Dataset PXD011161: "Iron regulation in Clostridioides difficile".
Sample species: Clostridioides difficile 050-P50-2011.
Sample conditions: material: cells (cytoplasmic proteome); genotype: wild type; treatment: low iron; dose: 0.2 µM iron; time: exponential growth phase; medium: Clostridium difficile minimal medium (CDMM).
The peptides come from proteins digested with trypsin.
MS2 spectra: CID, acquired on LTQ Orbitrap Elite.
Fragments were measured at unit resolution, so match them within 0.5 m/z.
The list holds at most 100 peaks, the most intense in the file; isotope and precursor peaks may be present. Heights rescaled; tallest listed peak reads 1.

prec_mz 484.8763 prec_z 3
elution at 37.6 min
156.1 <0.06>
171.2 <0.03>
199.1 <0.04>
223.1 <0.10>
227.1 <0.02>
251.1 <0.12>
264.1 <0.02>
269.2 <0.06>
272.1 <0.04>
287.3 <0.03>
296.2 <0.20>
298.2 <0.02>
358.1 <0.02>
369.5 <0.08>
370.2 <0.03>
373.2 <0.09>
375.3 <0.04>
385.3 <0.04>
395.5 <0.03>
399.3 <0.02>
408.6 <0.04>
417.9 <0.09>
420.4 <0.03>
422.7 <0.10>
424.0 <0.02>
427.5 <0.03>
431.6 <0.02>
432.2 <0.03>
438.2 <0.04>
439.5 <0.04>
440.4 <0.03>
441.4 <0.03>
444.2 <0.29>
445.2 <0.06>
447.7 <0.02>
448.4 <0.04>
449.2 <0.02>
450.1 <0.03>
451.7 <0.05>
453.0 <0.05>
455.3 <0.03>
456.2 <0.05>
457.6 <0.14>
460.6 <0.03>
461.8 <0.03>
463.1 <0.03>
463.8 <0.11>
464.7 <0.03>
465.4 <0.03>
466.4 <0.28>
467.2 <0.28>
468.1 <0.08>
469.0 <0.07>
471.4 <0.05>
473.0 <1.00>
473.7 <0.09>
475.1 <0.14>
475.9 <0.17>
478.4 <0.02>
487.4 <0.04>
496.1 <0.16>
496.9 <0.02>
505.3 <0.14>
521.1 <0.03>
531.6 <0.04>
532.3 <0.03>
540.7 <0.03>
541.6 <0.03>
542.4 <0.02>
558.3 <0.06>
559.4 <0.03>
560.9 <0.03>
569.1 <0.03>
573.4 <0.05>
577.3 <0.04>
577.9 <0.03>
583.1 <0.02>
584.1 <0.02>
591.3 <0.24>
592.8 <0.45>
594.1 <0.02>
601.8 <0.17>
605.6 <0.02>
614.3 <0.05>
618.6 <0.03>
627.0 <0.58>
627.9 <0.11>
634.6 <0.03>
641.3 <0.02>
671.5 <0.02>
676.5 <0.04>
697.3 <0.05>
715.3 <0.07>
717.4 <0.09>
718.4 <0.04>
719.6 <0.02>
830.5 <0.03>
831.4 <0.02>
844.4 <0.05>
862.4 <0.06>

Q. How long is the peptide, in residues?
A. It has 12 residues.

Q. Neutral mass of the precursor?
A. 1451.607 Da [(m/z − 1.00728) × 3].

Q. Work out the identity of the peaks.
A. 272.1 y2 +PR, 373.2 y3 +T, 444.2 y4 +A, 591.3 y5 +M(+15.99), 296.2 y5 2+, 601.8 y10 2+, 251.1 b2 +SY, 614.3 b5 +TM(+15.99)D, 715.3 b6 +T, 862.4 b7 +F, 505.3 b8 2+ +M(+15.99), 592.8 y10-H2O 2+, 422.7 b7-H2O 2+, 496.1 b8-H2O 2+, 223.1 a2, 445.2 y4 isotope

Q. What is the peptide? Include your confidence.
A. SYTM(+15.99)DTFM(+15.99)ATPR
How sure: secure, 98%
Competing matches: none

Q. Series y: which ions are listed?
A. y2, y3, y4, y5 and y10.